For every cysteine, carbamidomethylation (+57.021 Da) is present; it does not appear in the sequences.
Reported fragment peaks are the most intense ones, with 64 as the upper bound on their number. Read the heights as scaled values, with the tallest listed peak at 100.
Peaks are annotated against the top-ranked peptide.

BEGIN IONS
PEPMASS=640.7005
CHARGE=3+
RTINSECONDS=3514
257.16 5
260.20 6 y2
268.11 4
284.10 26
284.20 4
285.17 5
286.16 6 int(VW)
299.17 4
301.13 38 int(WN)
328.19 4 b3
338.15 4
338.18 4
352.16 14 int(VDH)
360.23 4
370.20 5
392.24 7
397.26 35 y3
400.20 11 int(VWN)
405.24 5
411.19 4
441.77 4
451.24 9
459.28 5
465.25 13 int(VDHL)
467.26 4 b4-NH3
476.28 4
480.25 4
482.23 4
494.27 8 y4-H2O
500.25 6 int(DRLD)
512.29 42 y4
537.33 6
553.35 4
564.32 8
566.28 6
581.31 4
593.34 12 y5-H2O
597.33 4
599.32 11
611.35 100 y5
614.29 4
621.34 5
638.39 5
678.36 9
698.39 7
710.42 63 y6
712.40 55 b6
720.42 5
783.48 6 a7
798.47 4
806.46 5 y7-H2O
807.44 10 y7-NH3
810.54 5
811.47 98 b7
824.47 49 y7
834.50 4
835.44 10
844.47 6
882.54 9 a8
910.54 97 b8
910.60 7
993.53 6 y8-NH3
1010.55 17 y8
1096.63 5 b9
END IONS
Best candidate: IVDRLDVVWNVVDHLK - 99%
Mods: none
Formula: C88H142N24O24
Calculated mass: 1919.0629 Da
Precursor mass error: +8.7 ppm
Share of listed intensity explained: 76%
Bonds covered: 10 of 15
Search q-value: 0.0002

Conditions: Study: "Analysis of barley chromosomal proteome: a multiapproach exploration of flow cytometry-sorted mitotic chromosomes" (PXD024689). The sample derives from Hordeum vulgare. Recorded for this sample: strain: Morex. The digest was prepared with trypsin. Spectra from maXis.